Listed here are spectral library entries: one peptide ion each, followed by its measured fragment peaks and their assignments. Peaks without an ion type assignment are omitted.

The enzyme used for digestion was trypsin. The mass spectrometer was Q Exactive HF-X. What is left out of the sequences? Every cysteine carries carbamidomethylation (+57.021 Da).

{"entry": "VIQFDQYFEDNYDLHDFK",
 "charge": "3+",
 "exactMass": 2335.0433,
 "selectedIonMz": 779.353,
 "ions": [[101.071, 53, "immonium Q"], [102.055, 22, "immonium E"], [110.071, 31, "immonium H"], [120.081, 100, "immonium F"], [129.102, 72, "y1-H2O"], [130.086, 19, "y1-NH3"], [136.076, 95, "immonium Y"], [147.113, 30, "y1"], [185.165, 88, "a2"], [213.160, 24, "b2"], [294.181, 26, "y2"], [341.217, 12, "b3"], [391.160, 22, "int(QFD)"], [409.208, 15, "y3"], [546.267, 17, "y4"], [659.349, 15, "y5"], [731.369, 20, "b6"], [774.379, 13, "y6"], [937.428, 10, "y7"], [1051.483, 13, "y8"], [1053.951, 7, "y16-NH3^2+"], [1166.509, 20, "y9"], [1277.546, 6, "y10-H2O"], [1295.558, 14, "y10"], [1442.617, 17, "y11"]]}
Estimated probability: 0.99